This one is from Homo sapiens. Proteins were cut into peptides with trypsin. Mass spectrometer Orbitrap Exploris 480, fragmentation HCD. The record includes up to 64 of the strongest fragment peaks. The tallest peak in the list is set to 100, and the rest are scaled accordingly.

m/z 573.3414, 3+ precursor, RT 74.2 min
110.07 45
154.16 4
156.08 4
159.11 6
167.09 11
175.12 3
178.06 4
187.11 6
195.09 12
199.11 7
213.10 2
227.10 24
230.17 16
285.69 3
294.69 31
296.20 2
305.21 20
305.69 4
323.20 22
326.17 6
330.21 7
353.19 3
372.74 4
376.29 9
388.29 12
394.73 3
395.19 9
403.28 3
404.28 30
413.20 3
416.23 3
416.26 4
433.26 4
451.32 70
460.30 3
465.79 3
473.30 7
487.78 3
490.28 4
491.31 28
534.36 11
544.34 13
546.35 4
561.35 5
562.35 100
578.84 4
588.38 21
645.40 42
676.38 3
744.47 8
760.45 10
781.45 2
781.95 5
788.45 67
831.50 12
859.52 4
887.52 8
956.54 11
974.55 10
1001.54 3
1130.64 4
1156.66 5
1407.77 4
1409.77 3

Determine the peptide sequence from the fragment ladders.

The uncharged mass of the precursor at m/z 573.3414 (3+) is 1717.002 Da.

y ions, from the C-terminus, starting at water plus a proton (19.018):
y1 451.32: +432.30 = K(+304.21)
y2 588.38: +137.06 = H
y3 645.40: +57.02 = G
y4 744.47: +99.07 = V
y5 831.50: +87.03 = S
y ion 1156.66: +325.16 = a gap (residues unknown)
Beyond the last y ion, up to the whole peptide (MH+): 561.35 = perhaps R + T, after taking off the terminal +304.21 (order unknown)

Starting from a proton (1.007), the b series reads from the N-terminus:
b1 404.28: +403.27 = V with the terminal +304.21
b2 491.31: +87.03 = S
b3 562.35: +71.04 = A
b5 788.45: +226.10 = perhaps E + P (order unknown)
b6 887.52: +99.07 = V
b7 974.55: +87.03 = S
b ion 1130.64: +156.09 = perhaps R, or G + V (order unknown)
Between the last b ion and the whole peptide (MH+ - H2O): 569.36 = perhaps H + K(+304.21) (order unknown)

Putting the steps together: (+304.21)-VSA<gap 226.10>VSVGHK(+304.21). This is not a full sequence.

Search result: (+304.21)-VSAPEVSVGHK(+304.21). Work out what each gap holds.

PE accounts for the 226.10 gap (calc. 226.095).
Whole peptide: calculated 1717.002 Da, measured 1717.002.

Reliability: 99%
Ion assignments: [(110.07, "imm(H)"), (159.11, "VS-CO internal"), (167.09, "GH-CO internal"), (187.11, "VS internal"), (195.09, "GH internal"), (199.11, "PE-CO internal"), (227.10, "PE internal"), (294.69, "y2++"), (305.21, "intact tag"), (323.20, "y3++"), (326.17, "PEV internal"), (372.74, "y4++"), (376.29, "a1"), (404.28, "b1"), (413.20, "PEVS internal"), (416.26, "y5++"), (451.32, "y1"), (465.79, "y6++"), (473.30, "b2-H2O"), (491.31, "b2"), (534.36, "a3"), (544.34, "b3-H2O"), (562.35, "b3"), (578.84, "y8++"), (588.38, "y2"), (645.40, "y3"), (744.47, "y4"), (760.45, "a5"), (788.45, "b5"), (831.50, "y5"), (859.52, "a6"), (887.52, "b6"), (956.54, "b7-H2O"), (974.55, "b7"), (1130.64, "b9"), (1156.66, "y8")]